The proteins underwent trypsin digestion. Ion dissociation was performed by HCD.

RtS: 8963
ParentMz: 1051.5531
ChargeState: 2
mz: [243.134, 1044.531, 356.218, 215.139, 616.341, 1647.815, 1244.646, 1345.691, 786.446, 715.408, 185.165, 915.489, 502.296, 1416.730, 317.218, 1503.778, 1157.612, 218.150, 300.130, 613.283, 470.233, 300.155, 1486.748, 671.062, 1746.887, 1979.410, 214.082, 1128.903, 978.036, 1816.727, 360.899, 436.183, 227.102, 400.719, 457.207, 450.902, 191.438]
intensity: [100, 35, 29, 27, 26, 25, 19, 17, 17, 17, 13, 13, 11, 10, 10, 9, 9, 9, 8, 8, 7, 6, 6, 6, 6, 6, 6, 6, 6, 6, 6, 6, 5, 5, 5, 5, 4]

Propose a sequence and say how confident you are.
1. LEIVGSSATSIEEAVNNAVAK (0.99)

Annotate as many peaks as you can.
m/z 243.134: b2
m/z 1044.531: y10
m/z 356.218: b3
m/z 215.139: a2
m/z 616.341: y6
m/z 1647.815: y17
m/z 1244.646: y12
m/z 1345.691: y13
m/z 786.446: y8
m/z 715.408: y7
m/z 915.489: y9
m/z 502.296: y5
m/z 1416.730: y14
m/z 317.218: y3
m/z 1157.612: y11
m/z 218.150: y2
m/z 300.130: internal NNA
m/z 300.155: internal EAV
m/z 1746.887: y18

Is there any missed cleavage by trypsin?
No.